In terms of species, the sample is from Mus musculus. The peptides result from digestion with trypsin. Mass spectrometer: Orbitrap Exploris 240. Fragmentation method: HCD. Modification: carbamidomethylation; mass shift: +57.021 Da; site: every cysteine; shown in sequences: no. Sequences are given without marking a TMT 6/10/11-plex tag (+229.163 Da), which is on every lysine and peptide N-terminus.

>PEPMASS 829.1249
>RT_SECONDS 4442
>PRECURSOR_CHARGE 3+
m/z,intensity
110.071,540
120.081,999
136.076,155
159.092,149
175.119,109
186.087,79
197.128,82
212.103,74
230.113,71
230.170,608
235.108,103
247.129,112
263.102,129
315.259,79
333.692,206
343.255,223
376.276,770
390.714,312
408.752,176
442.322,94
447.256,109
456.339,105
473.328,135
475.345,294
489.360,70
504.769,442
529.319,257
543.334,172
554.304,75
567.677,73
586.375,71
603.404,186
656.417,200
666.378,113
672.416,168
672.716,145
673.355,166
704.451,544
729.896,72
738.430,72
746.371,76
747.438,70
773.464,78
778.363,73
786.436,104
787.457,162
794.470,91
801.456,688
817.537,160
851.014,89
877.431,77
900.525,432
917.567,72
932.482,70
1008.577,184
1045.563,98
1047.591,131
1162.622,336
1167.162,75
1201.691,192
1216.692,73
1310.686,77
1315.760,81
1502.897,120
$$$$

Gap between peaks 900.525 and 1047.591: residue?
The residue matching the gap of 147.066 is phenylalanine (F), residue mass 147.068.

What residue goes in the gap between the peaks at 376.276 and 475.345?
Observed 99.069, residue mass 99.068, matched to valine (V).

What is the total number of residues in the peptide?
18 residues.

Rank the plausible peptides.
LLSEEVFDFSSGQITQVK
Posterior probability: 99%

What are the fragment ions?
| m/z | ion |
|---|---|
| 120.081 | imm F |
| 186.087 | int GQ |
| 212.103 | int TQ-H2O |
| 230.113 | int TQ |
| 230.170 | intact tag |
| 235.108 | int FS |
| 263.102 | int FD |
| 315.259 | a(1) |
| 343.255 | b(1) |
| 376.276 | y(1) |
| 456.339 | b(2) |
| 475.345 | y(2) |
| 586.375 | y(3)-NH3 |
| 603.404 | y(3) |
| 672.416 | b(4) |
| 704.451 | y(4) |
| 773.464 | a(5) |
| 801.456 | b(5) |
| 817.537 | y(5) |
| 900.525 | b(6) |
| 1047.591 | b(7) |
| 1162.622 | b(8) |

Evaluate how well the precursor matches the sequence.
With a calculated m/z of 829.1245, the error comes to +0.5 ppm.

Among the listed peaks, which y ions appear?
y1, y2, y3, y4 and y5.